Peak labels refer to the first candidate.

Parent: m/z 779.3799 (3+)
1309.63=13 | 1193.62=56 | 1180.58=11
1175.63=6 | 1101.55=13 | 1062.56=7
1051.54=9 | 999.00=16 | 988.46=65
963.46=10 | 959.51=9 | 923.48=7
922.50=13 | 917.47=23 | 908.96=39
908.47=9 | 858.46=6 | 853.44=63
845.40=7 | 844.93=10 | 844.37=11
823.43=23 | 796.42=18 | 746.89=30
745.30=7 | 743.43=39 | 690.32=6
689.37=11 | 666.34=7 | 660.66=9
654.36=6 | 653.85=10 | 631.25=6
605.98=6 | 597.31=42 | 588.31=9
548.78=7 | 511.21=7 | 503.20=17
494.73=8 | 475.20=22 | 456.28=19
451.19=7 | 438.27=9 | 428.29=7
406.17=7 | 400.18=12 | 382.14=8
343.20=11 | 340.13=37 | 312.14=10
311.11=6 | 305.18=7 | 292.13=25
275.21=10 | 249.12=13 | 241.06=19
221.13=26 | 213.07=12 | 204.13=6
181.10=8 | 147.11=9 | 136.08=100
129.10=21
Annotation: 147.11 is y1 | 275.21 is y2 | 743.43 is y6 | 858.46 is y7 | 959.51 is y8 | 548.78 is y9 2+ | 1193.62 is y10 | 597.31 is y10 2+ | 653.85 is y11 2+ | 689.37 is y12 2+ | 746.89 is y13 2+ | 796.42 is y14 2+ | 853.44 is y15 2+ | 917.47 is y16 2+ | 999.00 is y17 2+ | 666.34 is y17 3+ | 241.06 is b2 | 340.13 is b3 | 503.20 is b4 | 631.25 is b5 | 745.30 is b6 | 844.37 is b7 | 129.10 is y1-H2O | 588.31 is y10-H2O 2+ | 844.93 is y15-NH3 2+ | 908.47 is y16-H2O 2+ | 908.96 is y16-NH3 2+ | 213.07 is a2 | 312.14 is a3 | 475.20 is a4 | 292.13 is YQ internal | 400.18 is NVDA internal | 406.17 is YQN internal | 451.19 is PHTD internal | 136.08 is immonium Y
Top candidate: C(pyrocam)PVYQNVDALPHTDPEEIKK
Confidence in the match: 75%
Alternatives: none found
Measured neutral mass: 2335.118 Da

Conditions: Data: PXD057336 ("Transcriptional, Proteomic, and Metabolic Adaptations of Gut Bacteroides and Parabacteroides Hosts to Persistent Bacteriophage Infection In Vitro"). Protein cleavage by trypsin. Acquisition: HCD on Orbitrap Exploris 480.